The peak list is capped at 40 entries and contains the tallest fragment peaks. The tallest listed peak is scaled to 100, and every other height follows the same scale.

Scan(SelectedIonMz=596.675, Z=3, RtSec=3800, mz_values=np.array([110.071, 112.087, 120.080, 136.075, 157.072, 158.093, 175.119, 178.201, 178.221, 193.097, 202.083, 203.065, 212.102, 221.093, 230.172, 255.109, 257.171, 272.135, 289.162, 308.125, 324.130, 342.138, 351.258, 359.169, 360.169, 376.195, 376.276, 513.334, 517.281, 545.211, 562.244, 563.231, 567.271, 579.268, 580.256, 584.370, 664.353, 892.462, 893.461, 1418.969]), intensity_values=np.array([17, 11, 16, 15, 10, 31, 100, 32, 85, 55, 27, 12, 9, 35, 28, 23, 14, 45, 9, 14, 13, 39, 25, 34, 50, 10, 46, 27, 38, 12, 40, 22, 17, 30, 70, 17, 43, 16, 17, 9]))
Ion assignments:
376.276,y1
513.334,y2
257.171,y2++
584.370,y3
517.281,b3
664.353,b4
892.462,b6
110.071,immonium H
120.080,immonium F
230.172,whole tag
893.461,b6 13C
Candidate: [TMT6plex]-ATDFIDQALAHK[TMT6plex] (prob. 99%)
Matched intensity: 24%; Backbone bonds with an ion: 6 of 11; Precursor neutral mass: 1787.003 Da

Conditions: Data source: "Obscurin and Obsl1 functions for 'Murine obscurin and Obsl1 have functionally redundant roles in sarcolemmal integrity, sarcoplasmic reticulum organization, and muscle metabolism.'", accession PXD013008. The sample analysed here came from Mus musculus. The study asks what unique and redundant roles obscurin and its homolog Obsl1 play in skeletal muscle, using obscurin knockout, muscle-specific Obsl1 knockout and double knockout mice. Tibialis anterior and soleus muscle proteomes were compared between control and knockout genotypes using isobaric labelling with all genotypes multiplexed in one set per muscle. Experimental condition: run type: fraction series; material: tibialis anterior muscle. Peptides were generated by digestion with trypsin. How were the spectra acquired? On LTQ Orbitrap Elite, using HCD.